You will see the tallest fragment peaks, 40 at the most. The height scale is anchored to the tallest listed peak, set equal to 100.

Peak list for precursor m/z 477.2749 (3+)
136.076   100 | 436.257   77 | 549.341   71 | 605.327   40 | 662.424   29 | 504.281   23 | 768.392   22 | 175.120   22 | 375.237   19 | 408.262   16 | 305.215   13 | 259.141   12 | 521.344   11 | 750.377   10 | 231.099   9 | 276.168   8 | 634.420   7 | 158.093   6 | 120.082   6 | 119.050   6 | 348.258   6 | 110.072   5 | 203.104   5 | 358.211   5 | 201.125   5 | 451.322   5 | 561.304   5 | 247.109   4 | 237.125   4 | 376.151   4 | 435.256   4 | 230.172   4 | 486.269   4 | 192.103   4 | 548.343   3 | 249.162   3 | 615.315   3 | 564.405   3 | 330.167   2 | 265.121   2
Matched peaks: 175.120 [y1 +R], 276.168 [y2 +T], 375.237 [y3 +V], 504.281 [y4 +E], 605.327 [y5 +T], 768.392 [y6 +Y], 436.257 [b1 +[TMTpro]-M], 549.341 [b2 +L], 662.424 [b3 +L], 158.093 [y1-NH3], 259.141 [y2-NH3], 358.211 [y3-NH3], 486.269 [y4-H2O], 750.377 [y6-H2O], 408.262 [a1], 521.344 [a2], 201.125 [int. VT], 203.104 [int. TE-CO], 231.099 [int. TE], 237.125 [int. YT-CO], 247.109 [int. YT-H2O], 265.121 [int. YT], 330.167 [int. TEV], 136.076 [Y immonium], 305.215 [cleaved tag]
Candidate peptides:
1. [TMTpro]-MLLYTEVTR (confidence 0.99)
Calculated mass: 1428.7971 Da
Organism: Mus musculus
Residues the ladder does not order: none

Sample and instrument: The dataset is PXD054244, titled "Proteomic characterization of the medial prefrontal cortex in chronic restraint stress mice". This sample is of Mus musculus origin. Sample details: material: medial prefrontal cortex. Protein cleavage by trypsin. The instrument was Orbitrap Fusion Lumos.